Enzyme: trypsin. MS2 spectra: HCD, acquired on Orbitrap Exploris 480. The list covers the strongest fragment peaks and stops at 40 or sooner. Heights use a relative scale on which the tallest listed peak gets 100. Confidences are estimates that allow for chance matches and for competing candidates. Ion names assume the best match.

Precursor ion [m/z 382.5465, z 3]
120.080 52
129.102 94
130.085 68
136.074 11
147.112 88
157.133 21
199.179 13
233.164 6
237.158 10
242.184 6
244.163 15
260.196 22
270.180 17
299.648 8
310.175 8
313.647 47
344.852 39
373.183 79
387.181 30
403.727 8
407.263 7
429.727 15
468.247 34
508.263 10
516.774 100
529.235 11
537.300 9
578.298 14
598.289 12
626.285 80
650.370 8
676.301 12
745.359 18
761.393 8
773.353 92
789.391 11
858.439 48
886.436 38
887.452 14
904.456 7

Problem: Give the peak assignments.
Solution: 516.774 y8++, 129.102 y1-H2O+, 773.353 PERNEF internal, 147.112 y1+, 626.285 PERNE internal, 130.085 y1-NH3+, 120.080 imm. F, 858.439 a7+, 344.852 y8+++, 886.436 b7+, 468.247 y7++, 260.196 y2+, 529.235 ERNE internal, 508.263 y8-NH3++, 403.727 y6++, 407.263 y3+, 242.184 y2-H2O+

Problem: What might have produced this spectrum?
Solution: LPERNEFLK
ID confidence: 99%